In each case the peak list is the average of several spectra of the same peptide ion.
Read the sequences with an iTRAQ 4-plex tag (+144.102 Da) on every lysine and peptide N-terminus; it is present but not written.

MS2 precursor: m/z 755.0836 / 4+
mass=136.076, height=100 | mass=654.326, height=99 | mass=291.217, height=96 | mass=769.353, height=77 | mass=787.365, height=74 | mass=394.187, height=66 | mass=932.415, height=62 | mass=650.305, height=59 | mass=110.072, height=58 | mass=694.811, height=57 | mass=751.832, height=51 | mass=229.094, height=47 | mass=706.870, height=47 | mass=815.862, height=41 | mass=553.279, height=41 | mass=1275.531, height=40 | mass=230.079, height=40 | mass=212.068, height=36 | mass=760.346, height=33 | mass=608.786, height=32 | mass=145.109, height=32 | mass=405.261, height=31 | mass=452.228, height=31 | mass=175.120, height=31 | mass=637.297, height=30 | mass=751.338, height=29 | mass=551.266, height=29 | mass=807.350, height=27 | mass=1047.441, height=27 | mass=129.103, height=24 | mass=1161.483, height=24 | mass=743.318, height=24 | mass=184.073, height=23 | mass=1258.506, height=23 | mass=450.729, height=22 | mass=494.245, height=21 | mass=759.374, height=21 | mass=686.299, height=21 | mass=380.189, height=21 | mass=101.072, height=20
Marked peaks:
imm Y	136.076
y5	654.326
y6	769.353
b5	787.365
b5++	394.187
y7	932.415
b4	650.305
imm H	110.072
y11++	694.811
b12++ M+1	751.832
internal-NN	229.094
y13++	815.862
y4	553.279
y10	1275.531
internal-DN	230.079
intact tag	145.109
y3	452.228
y1	175.120
y5-NH3	637.297
b12++	751.338
b8++	551.266
y13-NH3++	807.350
y8	1047.441
y9	1161.483
y10-NH3	1258.506
b6++	450.729
b7++	494.245
a5	759.374
y11-NH3++	686.299
imm Q	101.072
Likeliest peptide: NNYNHISNNGDNQINNDYDTTYNR
How sure: 99%
Runners-up: nothing close
Chemical formula: C121[13C]3H181N40[15N]O48; Theoretical neutral mass: 3016.3054 Da; Share of listed intensity explained: 78%; Bonds covered: 17 of 23; Order taken from the database: N1-N4, N9-D11, Y22-N23

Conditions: Source species: Plasmodium falciparum. Fragmentation mode: HCD.